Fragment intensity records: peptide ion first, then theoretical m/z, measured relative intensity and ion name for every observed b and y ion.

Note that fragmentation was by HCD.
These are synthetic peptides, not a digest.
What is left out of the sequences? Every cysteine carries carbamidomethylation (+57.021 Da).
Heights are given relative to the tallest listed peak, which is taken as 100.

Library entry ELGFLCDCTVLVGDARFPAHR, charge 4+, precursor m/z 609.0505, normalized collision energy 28
175.119, 7 <y1+>
243.134, 6 <b2+>
300.155, 2 <b3+>
375.869, 2 <y10+++>
427.741, 33 <y7++>
447.224, 3 <b4+>
480.268, 2 <y4+>
485.254, 3 <y8++>
513.765, 38 <y9++>
560.308, 5 <b5+>
563.299, 57 <y10++>
619.841, 100 <y11++>
625.298, 5 <y16+++>
627.336, 3 <y5+>
662.993, 3 <y17+++>
669.375, 31 <y12++>
719.899, 21 <y13++>
768.717, 5 <y20+++>
799.915, 18 <y14++>
835.365, 3 <b7+>
857.428, 14 <y15++>
937.443, 3 <y16++>
1096.444, 5 <b9+>
1195.512, 4 <b10+>

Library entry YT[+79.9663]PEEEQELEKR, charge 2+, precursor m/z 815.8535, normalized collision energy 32
175.119, 9 <y1+>
303.214, 16 <y2+>
345.085, 5 <b2+>
432.257, 6 <y3+>
530.767, 4 <y8++>
545.341, 8 <y4+>
595.288, 4 <y9++>
643.815, 100 <y10++>
674.383, 8 <y5+>
802.442, 14 <y6+>
931.484, 18 <y7+>
1060.527, 23 <y8+>
1189.570, 15 <y9+>
1286.622, 24 <y10+>

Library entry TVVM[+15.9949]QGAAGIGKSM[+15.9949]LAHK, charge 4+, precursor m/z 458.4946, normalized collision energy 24
147.113, 9 <y1+>
201.123, 26 <b2+>
284.172, 2 <y2+>
334.192, 2 <y9+++>
353.199, 7 <y10+++>
376.878, 21 <y11+++>
400.557, 5 <y12+++>
444.242, 40 <y8++>
447.227, 9 <b4+>
500.784, 19 <y9++>
511.262, 12 <y15+++>
529.295, 98 <y10++>
544.285, 53 <y16+++>
564.813, 100 <y11++>
565.305, 58 <b12++>
575.286, 5 <b5+>
600.332, 21 <y12++>
628.843, 14 <y13++>
632.307, 26 <b6+>
692.872, 14 <y14++>
702.360, 5 <y6+>
703.344, 21 <b7+>
766.390, 2 <y15++>
831.403, 5 <b9+>

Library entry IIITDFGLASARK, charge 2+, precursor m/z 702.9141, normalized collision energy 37
147.113, 7 <y1+>
227.175, 100 <b2+>
303.214, 4 <y2+>
323.206, 3 <y6++>
340.259, 9 <b3+>
351.716, 2 <y7++>
374.251, 6 <y3+>
425.251, 7 <y8++>
441.307, 2 <b4+>
461.283, 12 <y4+>
482.764, 3 <y9++>
532.320, 100 <y5+>
589.830, 3 <y11++>
645.404, 11 <y6+>
702.426, 75 <y7+>
849.494, 84 <y8+>
964.521, 38 <y9+>
1065.569, 89 <y10+>
1178.653, 74 <y11+>
1291.737, 4 <y12+>

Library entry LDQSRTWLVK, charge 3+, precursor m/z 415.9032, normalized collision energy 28
147.113, 24 <y1+>
229.118, 6 <b2+>
246.181, 13 <y2+>
359.265, 3 <y3+>
444.222, 2 <b7++>
445.266, 7 <y7++>
509.296, 35 <y8++>
566.809, 100 <y9++>
646.392, 1 <y5+>
887.437, 23 <b7+>
1000.521, 2 <b8+>

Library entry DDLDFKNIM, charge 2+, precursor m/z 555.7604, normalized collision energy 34
150.058, 100 <y1+>
231.061, 75 <b2+>
263.142, 10 <y2+>
344.145, 19 <b3+>
377.185, 5 <y3+>
424.693, 2 <b7++>
440.733, 2 <y7++>
459.172, 30 <b4+>
505.280, 18 <y4+>
606.241, 23 <b5+>
652.349, 33 <y5+>
734.336, 12 <b6+>
767.376, 33 <y6+>
848.378, 73 <b7+>
880.460, 7 <y7+>
961.463, 15 <b8+>

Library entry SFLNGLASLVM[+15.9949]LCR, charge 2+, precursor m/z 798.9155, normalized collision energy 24
175.119, 8 <y1+>
235.108, 32 <b2+>
335.150, 11 <y2+>
348.192, 12 <b3+>
448.234, 12 <y3+>
462.235, 8 <b4+>
519.256, 10 <b5+>
595.269, 29 <y4+>
625.323, 6 <y11++>
632.340, 10 <b6+>
681.865, 18 <y12++>
694.337, 39 <y5+>
703.377, 10 <b7+>
790.409, 31 <b8+>
807.422, 21 <y6+>
894.454, 72 <y7+>
903.493, 4 <b9+>
965.491, 100 <y8+>
1002.562, 2 <b10+>
1078.575, 16 <y9+>
1135.596, 32 <y10+>
1149.597, 2 <b11+>
1249.639, 27 <y11+>
1362.723, 6 <y12+>
1422.712, 2 <b13+>

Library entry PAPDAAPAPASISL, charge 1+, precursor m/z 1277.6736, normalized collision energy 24
381.177, 1 <b4+>
452.214, 2 <b5+>
523.251, 19 <b6+>
587.340, 19 <y6+>
620.304, 4 <b7+>
691.341, 52 <b8+>
755.430, 100 <y8+>
788.394, 2 <b9+>
826.467, 17 <y9+>
859.431, 14 <b10+>
897.504, 9 <y10+>
946.463, 9 <b11+>
1059.547, 37 <b12+>
1109.584, 64 <y12+>
1146.579, 12 <b13+>
1180.621, 3 <y13+>

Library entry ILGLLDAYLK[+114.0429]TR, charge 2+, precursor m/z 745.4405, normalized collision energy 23
175.119, 11 <y1+>
227.175, 19 <b2+>
276.167, 24 <y2+>
284.197, 30 <b3+>
397.281, 57 <b4+>
510.365, 31 <b5+>
518.305, 35 <y3+>
547.304, 5 <y8++>
603.846, 11 <y9++>
625.392, 20 <b6+>
631.389, 38 <y4+>
632.356, 74 <y10++>
688.898, 34 <y11++>
696.429, 16 <b7+>
794.452, 43 <y5+>
859.492, 19 <b8+>
865.489, 40 <y6+>
972.576, 14 <b9+>
980.516, 100 <y7+>
1093.600, 79 <y8+>
1206.684, 4 <y9+>
1214.714, 16 <b10+>
1263.706, 44 <y10+>
1315.762, 4 <b11+>

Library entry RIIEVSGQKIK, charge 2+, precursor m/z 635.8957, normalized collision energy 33
147.113, 55 <y1+>
260.197, 41 <y2+>
383.277, 13 <b3+>
388.292, 12 <y3+>
512.319, 20 <b4+>
562.843, 98 <b10++>
611.388, 24 <b5+>
698.420, 21 <b6+>
755.441, 21 <b7+>
883.500, 100 <b8+>
1011.595, 61 <b9+>
1124.679, 8 <b10+>

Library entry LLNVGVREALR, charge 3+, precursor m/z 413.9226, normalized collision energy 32
175.119, 13 <y1+>
227.175, 5 <b2+>
341.218, 1 <b3+>
359.240, 4 <y3+>
400.741, 9 <y7++>
450.275, 12 <y8++>
488.283, 3 <y4+>
507.296, 100 <y9++>
563.838, 61 <y10++>
952.557, 2 <b9+>

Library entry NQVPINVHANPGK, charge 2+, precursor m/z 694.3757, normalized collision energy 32
147.113, 2 <y1+>
204.134, 1 <y2+>
243.109, 100 <b2+>
301.187, 10 <y3+>
342.177, 39 <b3+>
415.230, 4 <y4+>
486.267, 5 <y5+>
523.791, 16 <y10++>
573.325, 5 <y11++>
623.326, 11 <y6+>
722.394, 3 <y7+>
836.437, 7 <y8+>
949.521, 3 <y9+>
1046.574, 91 <y10+>
1087.564, 2 <b10+>
1145.643, 11 <y11+>

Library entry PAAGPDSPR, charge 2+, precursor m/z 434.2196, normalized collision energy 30
169.097, 50 <b2+>
175.119, 8 <y1+>
240.134, 17 <b3+>
272.172, 6 <y2+>
286.145, 9 <y5++>
297.156, 7 <b4+>
314.656, 5 <y6++>
359.204, 28 <y3+>
509.235, 2 <b6+>
571.283, 22 <y5+>
628.305, 44 <y6+>
699.342, 100 <y7+>
770.379, 65 <y8+>